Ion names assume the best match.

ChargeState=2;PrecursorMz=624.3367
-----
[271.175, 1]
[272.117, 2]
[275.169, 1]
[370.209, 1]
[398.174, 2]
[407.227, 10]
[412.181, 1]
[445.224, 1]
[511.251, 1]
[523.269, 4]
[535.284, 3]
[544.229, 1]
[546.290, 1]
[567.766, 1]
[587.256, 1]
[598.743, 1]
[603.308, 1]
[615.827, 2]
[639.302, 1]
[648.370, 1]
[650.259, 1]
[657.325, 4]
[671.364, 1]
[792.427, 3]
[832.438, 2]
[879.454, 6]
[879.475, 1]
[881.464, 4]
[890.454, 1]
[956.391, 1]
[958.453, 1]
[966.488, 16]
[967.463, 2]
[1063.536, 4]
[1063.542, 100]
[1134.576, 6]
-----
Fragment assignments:
407.227,y3
523.269,y10-H2O^2
535.284,y4
615.827,p-NH3^2
648.370,y5
792.427,y7
879.454,y8
966.488,y9
1063.542,y10
1134.576,y11
Assignment: LAPSSSGLQPYK
How sure: confident, 99%
Other contenders: none
Modified residues: none | Molecular formula: C56H90N14O18 | Bond coverage: 8 of 11 | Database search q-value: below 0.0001 | Protein: Nitroreductase (SAMN05444388_11470, A0A1M5UNL2) | Species: Flavobacterium johnsoniae | Measured neutral mass: 1246.659 Da

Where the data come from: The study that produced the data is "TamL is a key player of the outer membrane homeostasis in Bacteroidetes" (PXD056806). The sample was taken from Flavobacterium johnsoniae. Sample details: medium: CYE medium. Cleavage enzyme: trypsin. Instrument of acquisition: timsTOF Pro.